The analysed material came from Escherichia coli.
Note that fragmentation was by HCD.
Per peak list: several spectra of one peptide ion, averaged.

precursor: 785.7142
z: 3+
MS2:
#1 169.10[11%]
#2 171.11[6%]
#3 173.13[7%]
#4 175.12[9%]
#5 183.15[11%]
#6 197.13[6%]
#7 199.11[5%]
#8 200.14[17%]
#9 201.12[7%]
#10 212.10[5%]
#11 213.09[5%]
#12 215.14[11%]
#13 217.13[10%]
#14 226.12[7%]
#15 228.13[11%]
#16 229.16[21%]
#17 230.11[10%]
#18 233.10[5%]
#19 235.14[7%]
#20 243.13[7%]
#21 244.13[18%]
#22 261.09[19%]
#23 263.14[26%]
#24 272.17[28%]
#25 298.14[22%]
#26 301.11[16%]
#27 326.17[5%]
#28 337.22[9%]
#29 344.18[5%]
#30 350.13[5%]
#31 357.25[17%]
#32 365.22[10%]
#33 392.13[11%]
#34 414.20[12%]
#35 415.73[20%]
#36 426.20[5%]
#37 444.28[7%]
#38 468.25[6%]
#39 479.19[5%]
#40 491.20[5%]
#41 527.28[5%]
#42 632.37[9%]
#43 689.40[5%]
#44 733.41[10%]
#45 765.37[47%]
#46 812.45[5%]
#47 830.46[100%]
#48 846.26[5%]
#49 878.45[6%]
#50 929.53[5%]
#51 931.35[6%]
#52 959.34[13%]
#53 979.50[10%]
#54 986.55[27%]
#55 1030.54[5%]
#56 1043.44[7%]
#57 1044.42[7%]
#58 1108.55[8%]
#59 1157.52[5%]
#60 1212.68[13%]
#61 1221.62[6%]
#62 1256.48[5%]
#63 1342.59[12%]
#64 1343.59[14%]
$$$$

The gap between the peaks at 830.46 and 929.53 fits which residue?
The gap comes to 99.07. The residue that fits is valine (V), residue mass 99.07.

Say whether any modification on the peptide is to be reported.
Yes. Modification list: oxidation on M1, oxidation on M3 and carbamidomethylation on C6.

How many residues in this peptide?
Residue count: 21.

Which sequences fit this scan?
M[+15.9949]EM[+15.9949]VYC[+57.0215]LPAELGVPTTSSPLK (very strong)

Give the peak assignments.
213.09 -> b2-CH4SO, 298.14 -> int. PAE, 357.25 -> y3, 415.73 -> y8++, 444.28 -> y4, 468.25 -> int. PAELG, 632.37 -> y6, 733.41 -> y7, 812.45 -> y8-H2O, 830.46 -> y8, 846.26 -> b6, 929.53 -> y9, 959.34 -> b7, 986.55 -> y10, 1256.48 -> b10

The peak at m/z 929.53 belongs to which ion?
The identity of the m/z 929.53 peak is y9: the last 9 residues (VPTTSSPLK), charge 1+.